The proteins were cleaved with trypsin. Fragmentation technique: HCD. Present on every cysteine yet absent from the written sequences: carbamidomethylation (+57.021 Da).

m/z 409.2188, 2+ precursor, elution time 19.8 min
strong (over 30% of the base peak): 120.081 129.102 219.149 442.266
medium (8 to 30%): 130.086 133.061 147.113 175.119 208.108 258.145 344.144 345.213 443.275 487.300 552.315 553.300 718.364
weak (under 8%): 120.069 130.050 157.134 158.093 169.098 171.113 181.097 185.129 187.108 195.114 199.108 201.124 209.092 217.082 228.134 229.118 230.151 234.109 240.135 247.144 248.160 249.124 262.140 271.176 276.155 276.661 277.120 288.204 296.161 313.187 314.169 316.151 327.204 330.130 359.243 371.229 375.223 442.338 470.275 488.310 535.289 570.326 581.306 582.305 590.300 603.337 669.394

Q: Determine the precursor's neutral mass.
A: By the relation M = (m/z − 1.00728) × 2, M is 816.423 Da.

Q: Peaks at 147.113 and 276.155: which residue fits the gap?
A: Subtraction gives 129.042, which matches the residue mass of glutamate (E) (129.043).

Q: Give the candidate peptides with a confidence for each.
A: VDDLVEK (near certain)

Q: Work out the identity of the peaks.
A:
  129.102 y(1)-H2O+
  130.086 y(1)-NH3+
  147.113 y(1)+
  187.108 a(2)+
  258.145 y(2)-H2O+
  276.155 y(2)+
  330.130 b(3)+
  375.223 y(3)+
  488.310 y(4)+
  603.337 y(5)+
  718.364 y(6)+

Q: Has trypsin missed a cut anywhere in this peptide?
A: There are none.